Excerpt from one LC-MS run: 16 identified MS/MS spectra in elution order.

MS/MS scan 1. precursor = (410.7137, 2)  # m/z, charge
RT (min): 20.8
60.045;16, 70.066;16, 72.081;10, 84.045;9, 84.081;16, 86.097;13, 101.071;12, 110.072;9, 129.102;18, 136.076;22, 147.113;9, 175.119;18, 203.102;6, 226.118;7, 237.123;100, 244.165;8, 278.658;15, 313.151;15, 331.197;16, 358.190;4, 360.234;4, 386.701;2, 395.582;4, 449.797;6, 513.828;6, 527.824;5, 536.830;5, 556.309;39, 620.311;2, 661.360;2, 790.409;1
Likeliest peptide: TYPQSPK
Confidence: 95%
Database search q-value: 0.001
From protein: MAP7 domain-containing protein 2 (Map7d2, A2AG50)
Protein's organism: Mus musculus
Peak annotations:
60.05 imm S
70.07 imm P
84.05 imm Q-NH3
84.08 imm K-NH3
101.07 imm Q
129.10 y1-H2O
136.08 imm Y
147.11 y1
226.12 int PQ
237.12 a2
244.17 y2
278.66 y5²⁺
313.15 int PQS
331.20 y3
556.31 y5

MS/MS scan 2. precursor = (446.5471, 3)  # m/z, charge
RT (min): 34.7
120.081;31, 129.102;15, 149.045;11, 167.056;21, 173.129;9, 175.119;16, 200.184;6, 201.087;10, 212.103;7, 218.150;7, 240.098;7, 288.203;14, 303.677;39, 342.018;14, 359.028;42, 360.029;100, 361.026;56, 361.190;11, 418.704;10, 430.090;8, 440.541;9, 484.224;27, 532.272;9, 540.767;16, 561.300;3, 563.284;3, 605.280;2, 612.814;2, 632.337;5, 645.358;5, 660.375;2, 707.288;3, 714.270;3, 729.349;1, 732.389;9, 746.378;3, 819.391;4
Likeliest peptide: QEIMDDQRFR
Confidence: 99%
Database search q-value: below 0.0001
From protein: ESF1 homolog (Esf1, Q3V1V3)
Protein's organism: Mus musculus
Peak annotations:
120.08 imm F
175.12 y1
240.10 b2-H2O
303.68 y4²⁺
361.19 y5²⁺
418.70 y6²⁺
440.54 precursor-H2O³⁺
484.22 y7²⁺
540.77 y8²⁺
714.27 b6-H2O

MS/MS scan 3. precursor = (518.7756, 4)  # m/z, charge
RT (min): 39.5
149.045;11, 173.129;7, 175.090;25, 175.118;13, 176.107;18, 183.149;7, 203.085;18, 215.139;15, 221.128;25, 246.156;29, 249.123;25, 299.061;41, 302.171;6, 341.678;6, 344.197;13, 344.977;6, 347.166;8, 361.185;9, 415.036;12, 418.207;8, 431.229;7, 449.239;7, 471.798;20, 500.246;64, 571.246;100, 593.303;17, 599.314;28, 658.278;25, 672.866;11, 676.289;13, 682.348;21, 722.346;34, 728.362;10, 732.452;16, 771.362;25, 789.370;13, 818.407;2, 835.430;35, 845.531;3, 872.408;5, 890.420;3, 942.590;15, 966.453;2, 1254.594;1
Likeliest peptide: RDLDVEGTDEPIFGKKPR
Confidence: 90%
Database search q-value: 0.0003
Peak annotations:
175.12 y1
471.80 y8²⁺
500.25 b4
599.31 b5
672.87 y12²⁺
728.36 b6
732.45 y6
835.43 y15-H2O²⁺
845.53 y7
942.59 y8

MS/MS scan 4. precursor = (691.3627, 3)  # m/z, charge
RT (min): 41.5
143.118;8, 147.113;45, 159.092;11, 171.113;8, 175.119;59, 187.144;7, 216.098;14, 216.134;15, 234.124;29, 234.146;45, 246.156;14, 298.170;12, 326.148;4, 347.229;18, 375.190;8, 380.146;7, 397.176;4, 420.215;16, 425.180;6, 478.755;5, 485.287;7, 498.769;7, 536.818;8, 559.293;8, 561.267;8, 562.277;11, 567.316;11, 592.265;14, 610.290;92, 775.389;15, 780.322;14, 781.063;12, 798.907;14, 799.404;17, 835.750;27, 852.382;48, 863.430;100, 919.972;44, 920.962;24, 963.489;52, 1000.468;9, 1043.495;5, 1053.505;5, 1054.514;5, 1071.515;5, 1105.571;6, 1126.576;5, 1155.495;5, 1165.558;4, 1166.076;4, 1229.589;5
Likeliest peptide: QSRLEQEEQQRLAELSK
Confidence: 90%
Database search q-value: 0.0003
From protein: Mitochondrial import inner membrane translocase subunit TIM50 (Timm50, Q9D880)
Protein's organism: Mus musculus
Peak annotations:
147.11 y1
216.10 b2
216.13 y2-H2O
234.15 y2
347.23 y3
485.29 b4
798.91 b13²⁺
799.40 b13²⁺ iso1
863.43 b14²⁺
919.97 b15²⁺
963.49 b16²⁺
1000.47 b8

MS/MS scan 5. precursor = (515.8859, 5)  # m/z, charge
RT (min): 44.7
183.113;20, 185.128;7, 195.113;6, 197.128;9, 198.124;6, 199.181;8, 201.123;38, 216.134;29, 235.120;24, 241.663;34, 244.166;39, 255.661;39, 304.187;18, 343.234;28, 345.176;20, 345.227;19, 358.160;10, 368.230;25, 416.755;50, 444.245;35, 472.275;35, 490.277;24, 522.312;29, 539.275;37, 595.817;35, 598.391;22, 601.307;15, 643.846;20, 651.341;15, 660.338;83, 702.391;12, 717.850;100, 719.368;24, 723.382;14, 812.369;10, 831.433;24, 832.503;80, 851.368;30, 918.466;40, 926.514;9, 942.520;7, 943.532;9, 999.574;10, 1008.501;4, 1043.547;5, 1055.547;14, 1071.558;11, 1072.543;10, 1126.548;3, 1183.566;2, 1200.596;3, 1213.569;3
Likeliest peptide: SKEVINRPFTNESLQPHALAPVK
Confidence: 90%
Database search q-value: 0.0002
From protein: Kinesin-like protein KIF22 (Kif22, Q3V300)
Protein's organism: Mus musculus
Peak annotations:
198.12 b2-H2O
216.13 b2
343.23 y3
345.18 b3
368.23 y7²⁺
416.76 y8²⁺
444.25 b4
472.28 y9-NH3²⁺
490.28 int PHALA
598.39 y6
643.85 b11²⁺
702.39 y13²⁺
832.50 y8
943.53 y9-NH3

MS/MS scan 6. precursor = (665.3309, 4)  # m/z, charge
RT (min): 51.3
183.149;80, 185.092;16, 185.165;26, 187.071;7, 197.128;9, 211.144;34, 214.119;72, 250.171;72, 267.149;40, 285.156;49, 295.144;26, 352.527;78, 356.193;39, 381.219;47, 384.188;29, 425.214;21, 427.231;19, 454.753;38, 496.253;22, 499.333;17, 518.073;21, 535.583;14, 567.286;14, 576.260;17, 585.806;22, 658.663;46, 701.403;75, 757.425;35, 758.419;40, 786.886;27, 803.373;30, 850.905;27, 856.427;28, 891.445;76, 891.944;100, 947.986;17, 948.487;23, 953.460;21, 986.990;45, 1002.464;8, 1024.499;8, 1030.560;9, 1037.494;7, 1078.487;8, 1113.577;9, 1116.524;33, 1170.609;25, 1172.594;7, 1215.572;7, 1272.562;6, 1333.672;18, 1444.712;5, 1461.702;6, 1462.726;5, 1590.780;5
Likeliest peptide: AAAAAASATPSAQQQYGFQHPLAMAAK
Confidence: 90%
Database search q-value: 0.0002
From protein: Splicing factor 1 (Sf1, D3YZC9)
Protein's organism: Mus musculus
Peak annotations:
214.12 b3
267.15 b4-H2O
285.16 b4
356.19 b5
384.19 int PSAQ
427.23 b6
496.25 b7-H2O
567.29 b8-H2O
585.81 y11²⁺
701.40 y7
786.89 y14-NH3²⁺
850.91 y15-NH3²⁺
986.99 y18²⁺
1113.58 y10
1170.61 y11
1333.67 y12
1444.71 y13-NH3

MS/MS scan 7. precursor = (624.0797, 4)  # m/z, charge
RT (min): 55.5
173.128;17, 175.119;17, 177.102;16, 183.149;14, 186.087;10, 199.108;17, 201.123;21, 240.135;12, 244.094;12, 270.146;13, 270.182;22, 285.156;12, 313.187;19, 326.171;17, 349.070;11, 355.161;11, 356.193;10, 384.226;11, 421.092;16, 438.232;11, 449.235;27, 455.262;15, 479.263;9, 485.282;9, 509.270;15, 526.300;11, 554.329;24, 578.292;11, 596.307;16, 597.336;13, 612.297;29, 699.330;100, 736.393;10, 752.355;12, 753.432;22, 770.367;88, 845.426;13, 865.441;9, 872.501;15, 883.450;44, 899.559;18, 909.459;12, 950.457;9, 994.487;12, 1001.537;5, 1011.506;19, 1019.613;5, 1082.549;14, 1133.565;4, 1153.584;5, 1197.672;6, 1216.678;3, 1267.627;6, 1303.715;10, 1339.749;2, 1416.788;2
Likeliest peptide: TPAPAASPEQLPPHKTPTLPLDQS
Confidence: 90%
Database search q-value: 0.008
From protein: Chromatin remodeling regulator CECR2 (Cecr2, E9Q2Z1)
Protein's organism: Mus musculus
Peak annotations:
199.11 b2
270.15 b3
438.23 b5
509.27 b6
578.29 b7-H2O
596.31 b7
950.46 b10

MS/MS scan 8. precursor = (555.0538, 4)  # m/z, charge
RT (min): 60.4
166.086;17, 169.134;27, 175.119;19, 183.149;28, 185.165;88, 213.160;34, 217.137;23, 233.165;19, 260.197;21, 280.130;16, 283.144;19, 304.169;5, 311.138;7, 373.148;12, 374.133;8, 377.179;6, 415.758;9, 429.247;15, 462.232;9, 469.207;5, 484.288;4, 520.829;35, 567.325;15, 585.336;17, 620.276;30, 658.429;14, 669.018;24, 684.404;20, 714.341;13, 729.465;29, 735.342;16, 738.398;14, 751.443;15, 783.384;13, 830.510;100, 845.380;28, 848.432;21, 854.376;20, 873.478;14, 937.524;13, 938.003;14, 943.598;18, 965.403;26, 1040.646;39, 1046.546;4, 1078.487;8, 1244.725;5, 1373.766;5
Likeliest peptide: VLMENEKEGFPITALREIK
Confidence: 99%
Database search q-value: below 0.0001
From protein: Cyclin-dependent kinase 9 (Cdk9, Q99J95)
Protein's organism: Mus musculus
Peak annotations:
185.17 a2
213.16 b2
260.20 y2
415.76 y7²⁺
462.23 int KEGF
520.83 y9²⁺
658.43 y5
669.02 y17³⁺
729.47 y6
751.44 y13²⁺
830.51 y7
943.60 y8
1040.65 y9
1244.73 y11
1373.77 y12
Further peaks fit a co-eluting peptide: RLDVTVQSFGWSDR/3 at m/z 555.95, with y1 175.12, y3 377.18, b4 484.29, b5 585.34, y5 620.28, b6 684.40, y7 854.38

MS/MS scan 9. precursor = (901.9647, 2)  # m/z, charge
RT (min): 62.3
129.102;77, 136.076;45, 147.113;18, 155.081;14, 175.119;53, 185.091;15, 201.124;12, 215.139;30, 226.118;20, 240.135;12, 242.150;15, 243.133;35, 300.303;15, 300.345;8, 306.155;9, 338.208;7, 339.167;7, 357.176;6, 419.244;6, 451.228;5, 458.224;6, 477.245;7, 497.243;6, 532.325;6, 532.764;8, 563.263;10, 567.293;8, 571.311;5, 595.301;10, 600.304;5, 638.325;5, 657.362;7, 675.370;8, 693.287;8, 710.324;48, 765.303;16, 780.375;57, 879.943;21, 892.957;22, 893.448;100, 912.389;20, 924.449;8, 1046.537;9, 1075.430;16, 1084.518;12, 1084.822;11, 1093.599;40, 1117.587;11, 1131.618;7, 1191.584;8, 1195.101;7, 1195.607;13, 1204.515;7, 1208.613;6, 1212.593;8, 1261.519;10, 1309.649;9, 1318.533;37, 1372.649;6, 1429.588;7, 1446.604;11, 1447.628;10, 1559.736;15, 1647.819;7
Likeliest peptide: RFYQDTISALNFTAR
Confidence: 90%
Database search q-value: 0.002
From protein: Kinesin-like protein KIF22 (Kif22, Q3V300)
Protein's organism: Mus musculus
Peak annotations:
136.08 imm Y
175.12 y1
458.22 int QDTI
477.25 y4-NH3
497.24 b8-H2O²⁺
532.76 b9-H2O²⁺
595.30 b4
693.29 b5-NH3
710.32 b5
892.96 precursor-H2O²⁺
893.45 precursor-NH3²⁺
924.45 b7
1093.60 y10
1191.58 y11-NH3
1195.61 b10
1208.61 y11
1309.65 b11

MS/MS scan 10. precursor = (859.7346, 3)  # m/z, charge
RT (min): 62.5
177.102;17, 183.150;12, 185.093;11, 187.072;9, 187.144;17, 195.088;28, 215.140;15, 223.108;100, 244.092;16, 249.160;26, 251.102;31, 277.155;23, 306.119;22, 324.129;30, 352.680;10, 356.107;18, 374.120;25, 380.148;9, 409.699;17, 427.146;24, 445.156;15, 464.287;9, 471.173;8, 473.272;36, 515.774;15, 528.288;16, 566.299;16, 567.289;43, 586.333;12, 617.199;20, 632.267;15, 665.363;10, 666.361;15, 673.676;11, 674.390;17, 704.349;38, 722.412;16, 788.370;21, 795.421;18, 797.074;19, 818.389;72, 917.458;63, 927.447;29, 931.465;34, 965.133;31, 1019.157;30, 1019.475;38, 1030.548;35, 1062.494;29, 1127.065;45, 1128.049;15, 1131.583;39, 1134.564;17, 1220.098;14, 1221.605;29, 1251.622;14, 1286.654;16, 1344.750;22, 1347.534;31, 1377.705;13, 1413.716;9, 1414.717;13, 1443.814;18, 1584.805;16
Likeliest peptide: (ac)-DDTADGVKMDAGEVTLVNHGSTFR
Confidence: 90%
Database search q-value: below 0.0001
From protein: Sentrin-specific protease 1 (Senp1, P59110)
Protein's organism: Mus musculus
Peak annotations:
244.09 int ADG
352.68 y6²⁺
356.11 b3-H2O
374.12 b3
409.70 y7²⁺
427.15 b4-H2O
445.16 b4
515.77 y9²⁺
566.30 y10²⁺
567.29 y5
617.20 b6
704.35 y6
818.39 y7
917.46 y8
931.47 y17²⁺
1030.55 y9
1131.58 y10
1347.53 b13

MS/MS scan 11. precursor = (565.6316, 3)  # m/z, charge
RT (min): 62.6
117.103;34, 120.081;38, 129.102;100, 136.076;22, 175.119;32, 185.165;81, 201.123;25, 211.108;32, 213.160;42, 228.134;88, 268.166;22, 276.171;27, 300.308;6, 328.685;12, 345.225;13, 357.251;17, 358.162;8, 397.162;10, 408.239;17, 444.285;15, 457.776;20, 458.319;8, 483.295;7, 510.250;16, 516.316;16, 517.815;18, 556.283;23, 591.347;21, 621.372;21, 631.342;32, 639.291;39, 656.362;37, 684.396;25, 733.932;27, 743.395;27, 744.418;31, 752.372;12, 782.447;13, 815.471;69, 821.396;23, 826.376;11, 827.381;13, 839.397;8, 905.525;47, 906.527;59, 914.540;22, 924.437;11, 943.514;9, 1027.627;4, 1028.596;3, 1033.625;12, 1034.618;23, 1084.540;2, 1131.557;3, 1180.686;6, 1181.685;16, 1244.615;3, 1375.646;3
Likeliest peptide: HQMLEISLSPDSPLK
Confidence: 99%
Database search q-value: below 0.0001
From protein: NFATC2-interacting protein (Nfatc2ip, O09130)
Protein's organism: Mus musculus
Peak annotations:
129.10 y1-H2O
328.69 y6²⁺
357.25 y3
397.16 b3
444.29 y4
510.25 b4
639.29 b5
656.36 y6
743.40 y7
752.37 b6
821.40 b7-H2O
839.40 b7
943.51 y9
Further peaks fit a co-eluting peptide: VQVSVFKGQVYILGR/3 at m/z 565.00, with y1 175.12, b2 228.13, y3 345.23, y5 621.37, y8 905.53, y10 1180.69

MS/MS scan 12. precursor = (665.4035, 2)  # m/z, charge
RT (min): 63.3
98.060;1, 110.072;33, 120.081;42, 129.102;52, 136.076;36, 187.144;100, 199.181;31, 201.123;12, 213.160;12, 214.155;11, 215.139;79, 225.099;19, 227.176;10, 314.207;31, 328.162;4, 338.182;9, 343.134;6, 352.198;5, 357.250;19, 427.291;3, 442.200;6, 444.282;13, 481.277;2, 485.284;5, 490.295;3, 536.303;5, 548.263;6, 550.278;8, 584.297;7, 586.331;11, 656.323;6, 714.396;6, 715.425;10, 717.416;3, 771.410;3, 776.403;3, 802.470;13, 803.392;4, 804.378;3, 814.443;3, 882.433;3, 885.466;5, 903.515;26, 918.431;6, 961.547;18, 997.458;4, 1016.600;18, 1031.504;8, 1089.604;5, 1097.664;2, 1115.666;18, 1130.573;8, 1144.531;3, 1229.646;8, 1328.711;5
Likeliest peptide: TIVLTSGTLSPLK
Confidence: 99%
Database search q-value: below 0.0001
From protein: Fanconi anemia group J protein homolog (Brip1, Q5SXJ3)
Protein's organism: Mus musculus
Peak annotations:
129.10 y1-H2O
187.14 a2
201.12 int LS
213.16 int IV
215.14 b2
314.21 b3
357.25 y3
427.29 b4
444.28 y4
802.47 y8
903.52 y9
1016.60 y10
1097.66 y11-H2O
1115.67 y11

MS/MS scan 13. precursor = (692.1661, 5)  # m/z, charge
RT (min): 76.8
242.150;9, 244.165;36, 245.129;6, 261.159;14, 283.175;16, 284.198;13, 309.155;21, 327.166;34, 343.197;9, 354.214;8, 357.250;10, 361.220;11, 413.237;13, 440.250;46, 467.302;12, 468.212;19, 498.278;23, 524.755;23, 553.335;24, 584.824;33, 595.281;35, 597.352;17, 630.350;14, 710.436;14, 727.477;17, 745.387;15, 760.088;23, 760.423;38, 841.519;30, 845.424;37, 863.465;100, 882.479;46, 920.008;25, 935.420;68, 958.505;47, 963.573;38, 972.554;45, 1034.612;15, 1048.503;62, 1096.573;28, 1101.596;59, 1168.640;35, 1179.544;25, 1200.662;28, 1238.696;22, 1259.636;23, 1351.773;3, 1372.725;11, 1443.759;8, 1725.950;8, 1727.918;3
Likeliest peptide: SQIHEPENLMPTQIIPGKALYDVGDIVHSVR
Confidence: 99%
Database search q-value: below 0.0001
From protein: Lysine-specific demethylase 3A (Kdm3a, Q6PCM1)
Protein's organism: Mus musculus
Peak annotations:
242.15 int QI
245.13 int LM
283.18 int PGK
309.16 int PTQ-H2O
327.17 int PTQ
343.20 int TQI
354.21 int PGKA
361.22 y3
413.24 y7²⁺
440.25 int PTQI
468.21 b8²⁺
498.28 y4
524.76 b9²⁺
553.34 int PTQII
595.28 b5
597.35 y5
710.44 y6
760.09 y21³⁺
760.42 y21³⁺ iso1
863.47 y16²⁺
882.48 y8
920.01 y17²⁺
935.42 b8
1048.50 b9
1096.57 y10
1179.54 b10
1259.64 y11
1372.73 y12
1443.76 y13
Further peaks fit a co-eluting peptide: ALVEMNGISLLPK/2 at m/z 692.90, with y2 244.17, b3 284.20, y3 357.25, y9 972.55, y10 1101.60, y11 1200.66

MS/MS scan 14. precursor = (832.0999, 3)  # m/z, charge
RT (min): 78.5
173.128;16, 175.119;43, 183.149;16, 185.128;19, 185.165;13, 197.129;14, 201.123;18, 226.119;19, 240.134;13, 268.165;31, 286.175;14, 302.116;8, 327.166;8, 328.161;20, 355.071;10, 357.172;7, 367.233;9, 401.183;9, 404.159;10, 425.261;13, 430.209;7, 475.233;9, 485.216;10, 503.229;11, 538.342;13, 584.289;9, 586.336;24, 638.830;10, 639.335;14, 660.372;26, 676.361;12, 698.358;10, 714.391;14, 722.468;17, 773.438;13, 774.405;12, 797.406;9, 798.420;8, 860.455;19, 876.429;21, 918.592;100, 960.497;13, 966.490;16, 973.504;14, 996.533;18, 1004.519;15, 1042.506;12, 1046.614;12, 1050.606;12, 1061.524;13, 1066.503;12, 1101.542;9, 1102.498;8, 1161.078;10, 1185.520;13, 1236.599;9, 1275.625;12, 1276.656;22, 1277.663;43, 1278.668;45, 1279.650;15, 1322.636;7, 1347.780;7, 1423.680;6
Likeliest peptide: AGSGMVVDAASSNGPFQPVALLHIR
Confidence: 90%
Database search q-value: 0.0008
From protein: Serine/threonine-protein phosphatase 2A 56 kDa regulatory subunit gamma isoform (Ppp2r5c, Q60996)
Protein's organism: Mus musculus
Peak annotations:
175.12 y1
268.17 int PVA
404.16 b5
425.26 y3
430.21 int GPFQ
475.23 a6
485.22 b6-H2O
503.23 b6
538.34 y4
584.29 b7-H2O
722.47 y6
918.59 y8
996.53 y19²⁺
1347.78 y12

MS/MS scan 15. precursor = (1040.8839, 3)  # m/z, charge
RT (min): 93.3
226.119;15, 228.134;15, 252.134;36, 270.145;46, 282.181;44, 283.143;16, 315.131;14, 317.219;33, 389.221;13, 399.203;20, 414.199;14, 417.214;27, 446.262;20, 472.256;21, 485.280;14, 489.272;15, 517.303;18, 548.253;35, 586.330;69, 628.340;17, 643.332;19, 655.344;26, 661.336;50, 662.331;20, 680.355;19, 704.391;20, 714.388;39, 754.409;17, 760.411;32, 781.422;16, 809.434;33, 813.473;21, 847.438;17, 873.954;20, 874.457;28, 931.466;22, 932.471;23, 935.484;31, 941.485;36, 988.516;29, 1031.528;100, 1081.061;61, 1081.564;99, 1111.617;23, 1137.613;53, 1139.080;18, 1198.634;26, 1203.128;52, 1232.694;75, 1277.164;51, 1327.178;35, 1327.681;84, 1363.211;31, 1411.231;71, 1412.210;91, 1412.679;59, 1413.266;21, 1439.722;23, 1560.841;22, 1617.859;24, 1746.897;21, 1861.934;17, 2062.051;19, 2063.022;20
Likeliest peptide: LSVPATFMLVSLDEGPGPPIKYQYAELGK
Confidence: 99%
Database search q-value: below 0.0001
From protein: Ubiquitin carboxyl-terminal hydrolase 9X (Usp9x, P70398)
Protein's organism: Mus musculus
Peak annotations:
252.13 int PGP
270.15 int PAT
282.18 b3-H2O
317.22 y3
417.21 int PATF
446.26 y4
517.30 y5
548.25 int PATFM
661.34 int PATFML
680.36 y6
809.43 y15²⁺
847.44 b8
873.95 y16²⁺
874.46 y16²⁺ iso1
931.47 y17²⁺
1031.53 y19²⁺
1081.06 y20²⁺
1081.56 y9-H2O
1137.61 y21²⁺
1203.13 y22²⁺
1327.18 y24²⁺
1327.68 y24²⁺ iso1
1411.23 y26²⁺
1560.84 y14
1617.86 y15
1746.90 y16
1861.93 y17
2062.05 y19

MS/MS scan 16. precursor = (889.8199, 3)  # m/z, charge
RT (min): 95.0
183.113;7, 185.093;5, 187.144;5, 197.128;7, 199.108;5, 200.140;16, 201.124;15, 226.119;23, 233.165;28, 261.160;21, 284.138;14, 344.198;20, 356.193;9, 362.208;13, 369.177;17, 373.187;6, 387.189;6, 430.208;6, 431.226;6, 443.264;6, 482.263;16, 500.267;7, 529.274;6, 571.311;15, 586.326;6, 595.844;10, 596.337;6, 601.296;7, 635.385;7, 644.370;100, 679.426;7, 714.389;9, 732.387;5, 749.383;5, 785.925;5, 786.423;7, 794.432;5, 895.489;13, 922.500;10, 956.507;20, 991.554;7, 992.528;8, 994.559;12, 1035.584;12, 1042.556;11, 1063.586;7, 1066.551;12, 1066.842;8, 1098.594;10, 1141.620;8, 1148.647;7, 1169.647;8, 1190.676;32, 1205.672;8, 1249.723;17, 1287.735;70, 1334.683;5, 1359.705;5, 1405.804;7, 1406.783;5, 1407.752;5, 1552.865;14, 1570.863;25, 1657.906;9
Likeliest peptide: LFTVTTSFLSPWPPVVTDASFKVK
Confidence: 90%
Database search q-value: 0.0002
From protein: Sphingomyelin phosphodiesterase 4 (Smpd4, Q6ZPR5)
Protein's organism: Mus musculus
Peak annotations:
183.11 int TV-H2O
185.09 int SP
197.13 int PV
201.12 int TV
233.17 a2
261.16 b2
284.14 int PW
344.20 b3-H2O
362.21 b3
387.19 int VTDA
443.26 b4-H2O
595.84 y11²⁺
644.37 y12²⁺
732.39 b7-H2O
895.49 y8
994.56 y9
1190.68 y11
1287.74 y12
1552.87 y14-H2O
1570.86 y14
1657.91 y15

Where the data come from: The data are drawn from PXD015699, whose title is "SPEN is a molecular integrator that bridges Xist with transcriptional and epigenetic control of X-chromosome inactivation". Species of origin: Mus musculus. The sample was digested using trypsin. Spectra were recorded on Q Exactive HF-X using HCD fragmentation.